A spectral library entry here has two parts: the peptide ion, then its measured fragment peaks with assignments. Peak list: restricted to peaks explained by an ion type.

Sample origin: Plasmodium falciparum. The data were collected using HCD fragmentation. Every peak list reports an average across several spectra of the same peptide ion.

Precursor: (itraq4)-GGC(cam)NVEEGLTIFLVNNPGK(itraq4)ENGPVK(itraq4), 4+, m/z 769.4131
145.1077	14	whole tag
187.1439	16	internal LT-CO
215.1389	18	internal LT
233.1646	26	internal IF-CO
254.1498	25	internal GPV
261.1595	31	internal IF
291.2149	74	y1
487.3363	20	y3
533.2262	48	b4
544.3582	24	y4
598.8498	14	y9-NH3 2+
604.2998	18	a5
607.3611	100	y9 2+
632.2947	62	b5
658.4004	16	y5
664.3831	25	y10 2+
712.8921	13	y11-NH3 2+
721.4043	51	y11 2+
727.3875	13	internal PGK(itraq4)ENG
761.3376	51	b6
762.4256	12	y12-NH3 2+
787.4468	11	y6
827.4806	32	y13 2+
890.3798	38	b7
892.5015	17	y14-NH3 2+
901.0149	46	y14 2+
947.4008	72	b8
1060.4847	19	b9
1143.5217	44	b10-H2O
1161.5325	14	b10
Conf.: 99%

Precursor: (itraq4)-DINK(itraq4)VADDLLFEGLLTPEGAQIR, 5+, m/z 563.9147
175.1188	7	y1
187.0719	3	internal AD
199.1082	7	internal TP
215.1395	6	internal LT
227.1033	5	internal PE
249.1241	4	internal FE-CO
260.1372	3	b1
277.1188	6	internal FE
300.1557	4	internal EGL
334.1401	13	internal FEG
380.2353	7	b4 2+
385.7119	19	y7 2+
416.2641	4	y3
429.7687	7	b5 2+
465.2878	6	b6 2+
522.8009	14	b7 2+
544.3212	33	y5
580.3149	100	b8 2+
636.8570	36	b9 2+
655.3535	4	y6-H2O
673.3637	16	y6
693.3996	17	b10 2+
770.4169	35	y7
831.4510	6	b12 2+
859.9650	6	b13 2+
871.4661	8	y8
984.5493	5	y9
Conf.: 99%

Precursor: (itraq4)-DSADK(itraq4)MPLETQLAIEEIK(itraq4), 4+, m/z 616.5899
145.1085	15	whole tag
157.1340	8	internal LA-CO
185.1291	6	internal LA
215.1397	11	internal LE-CO
230.1143	31	internal TQ
243.1347	11	internal LE
259.0933	5	internal EE
260.1371	8	b1
291.2160	100	y1
340.1878	6	internal PLE
403.2204	14	b5 2+
404.3007	47	y2
468.7409	43	b6 2+
515.3338	15	y3-H2O
517.2679	9	b7 2+
533.2359	15	b4
533.3444	22	y3
573.8103	29	b8 2+
638.3321	41	b9 2+
644.3772	9	y14 3+
662.3881	23	y4
679.8508	25	b10-H2O 2+
688.8576	15	b10 2+
743.8807	12	b11-H2O 2+
752.8855	26	b11 2+
775.4718	13	y5
805.4342	6	b5
846.5109	5	y6
936.4750	9	b6
Conf.: 99%

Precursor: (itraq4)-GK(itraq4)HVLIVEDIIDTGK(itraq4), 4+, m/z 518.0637
189.0873	3	internal DT-CO
201.1237	4	internal VE-CO
217.0822	2	internal DT
229.1187	5	internal VE
273.6549	4	y4-H2O 2+
291.2158	9	y1
306.1979	5	b3 2+
344.1459	4	internal VED
348.2373	28	y2
355.7321	19	b4 2+
412.2742	54	b5 2+
427.2590	3	b9 3+
449.2852	31	y3
468.8162	50	b6 2+
546.3017	16	y4-H2O
564.3123	43	y4
582.8727	11	b8 2+
611.3873	5	b3
640.3856	100	b9 2+
659.3867	4	y5-H2O
677.3965	6	y5
696.9287	3	b10 2+
710.4570	5	b4
823.5416	6	b5
936.6254	4	b6
1279.7640	3	b9
Conf.: 99%

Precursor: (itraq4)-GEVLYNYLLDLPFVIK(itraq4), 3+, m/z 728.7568
136.0759	93	immonium Y
201.1237	6	internal EV-CO
217.1339	20	internal PF-CO
229.1186	5	internal EV
245.1289	31	internal PF
278.1134	11	internal YN
291.2153	51	y1
331.1754	9	b2
342.2021	13	internal EVL
344.1974	22	internal PFV
374.2488	20	y5 2+
402.2459	6	a3
404.3000	54	y2
430.2430	33	b3
503.3683	33	y3
515.3303	7	a4
543.3272	61	b4
650.4377	21	y4
706.3907	34	b5
747.4904	100	y5
792.4390	6	a6
820.4341	98	b6
860.5737	9	y6
955.5018	9	a7
975.6002	17	y7
983.4975	58	b7
1088.6884	11	y8
1096.5803	18	b8
1324.6953	12	b10
Conf.: 99%